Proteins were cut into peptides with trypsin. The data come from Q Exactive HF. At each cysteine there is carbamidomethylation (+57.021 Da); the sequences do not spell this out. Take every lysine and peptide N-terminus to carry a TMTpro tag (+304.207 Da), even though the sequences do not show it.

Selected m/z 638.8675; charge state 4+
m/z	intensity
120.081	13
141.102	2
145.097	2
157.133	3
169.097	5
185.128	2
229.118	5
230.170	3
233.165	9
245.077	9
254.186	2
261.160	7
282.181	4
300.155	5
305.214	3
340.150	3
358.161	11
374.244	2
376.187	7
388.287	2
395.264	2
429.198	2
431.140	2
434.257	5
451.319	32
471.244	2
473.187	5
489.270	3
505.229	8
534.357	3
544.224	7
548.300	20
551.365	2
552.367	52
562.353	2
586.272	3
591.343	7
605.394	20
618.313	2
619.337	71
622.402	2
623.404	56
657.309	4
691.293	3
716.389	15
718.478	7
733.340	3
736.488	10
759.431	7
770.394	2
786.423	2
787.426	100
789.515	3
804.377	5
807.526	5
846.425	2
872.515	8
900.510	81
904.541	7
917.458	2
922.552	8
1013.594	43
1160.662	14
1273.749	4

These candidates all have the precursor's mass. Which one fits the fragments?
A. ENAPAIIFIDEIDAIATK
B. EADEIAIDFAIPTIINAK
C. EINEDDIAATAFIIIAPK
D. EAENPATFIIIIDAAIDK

A. Counting the matched b and y ions gives 15 for A, 2 for B, 2 for C and 2 for D.

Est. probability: 99%
Peak annotations: 787.426: b5, 900.510: b6, 619.337: b3, 623.404: y3, 552.367: y2, 1013.594: b7, 451.319: y1, 605.394: y3-H2O, 548.300: b2, 716.389: b4, 1160.662: b8, 120.081: immonium F, 358.161: IDE internal, 736.488: y4, 245.077: DE internal, 233.165: IF-CO internal, 872.515: a6, 922.552: y6, 505.229: FIDE internal, 718.478: y4-H2O, 261.160: IF internal, 376.187: FID internal, 591.343: a3, 759.431: a5, 904.541: y6-H2O, 169.097: AP internal, 473.187: DEID internal, 300.155: IDA internal, 807.526: y5, 229.118: ID internal, 434.257: b1, 1273.749: b9, 282.181: PAI internal, 305.214: whole tag, 789.515: y5-H2O, 340.150: IDE-H2O internal, 489.270: IFID internal, 534.357: y2-H2O, 157.133: AI-CO internal, 185.128: AI internal, 471.244: IDEI internal, 141.102: AP-CO internal, 770.394: b5-NH3, 395.264: y5-H2O++, 429.198: EIDA internal, 374.244: IIF internal